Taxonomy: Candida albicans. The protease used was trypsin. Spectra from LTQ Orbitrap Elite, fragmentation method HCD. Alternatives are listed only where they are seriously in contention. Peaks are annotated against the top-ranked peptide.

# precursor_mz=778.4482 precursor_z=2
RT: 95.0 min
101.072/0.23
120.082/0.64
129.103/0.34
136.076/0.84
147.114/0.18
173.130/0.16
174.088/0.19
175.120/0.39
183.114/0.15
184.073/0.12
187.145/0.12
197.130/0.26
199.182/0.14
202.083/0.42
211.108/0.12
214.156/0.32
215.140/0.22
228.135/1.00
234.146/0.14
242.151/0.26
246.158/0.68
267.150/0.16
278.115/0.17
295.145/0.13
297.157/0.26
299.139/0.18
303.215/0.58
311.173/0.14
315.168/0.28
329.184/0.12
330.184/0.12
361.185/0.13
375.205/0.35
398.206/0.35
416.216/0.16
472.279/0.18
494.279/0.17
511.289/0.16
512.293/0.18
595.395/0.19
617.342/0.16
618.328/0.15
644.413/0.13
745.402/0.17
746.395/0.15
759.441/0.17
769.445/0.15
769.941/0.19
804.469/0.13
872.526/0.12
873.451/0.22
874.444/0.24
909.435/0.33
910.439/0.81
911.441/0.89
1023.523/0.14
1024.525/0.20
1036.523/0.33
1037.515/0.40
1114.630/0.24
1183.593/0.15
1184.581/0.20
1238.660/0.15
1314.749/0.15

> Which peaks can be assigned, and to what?
175.120: y1, 303.215: y2, 644.413: y5, 759.441: y6, 872.526: y7, 1114.630: y9, 1314.749: y11, 242.151: b2, 329.184: b3, 311.173: b3-H2O, 101.072: a1, 214.156: a2, 769.445: precursor-H2O(2+), 769.941: precursor-NH3(2+)

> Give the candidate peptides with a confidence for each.
QLSINQIDLLDKR
Match confidence: 99%
Other candidates: n/a
Probably mixed in: LNFFYQQSAVNAR [z=2] - 228.135: b2, 246.158: y2, 375.205: b3, 617.342: y6, 745.402: y7, 1036.523: y9, 1183.593: y10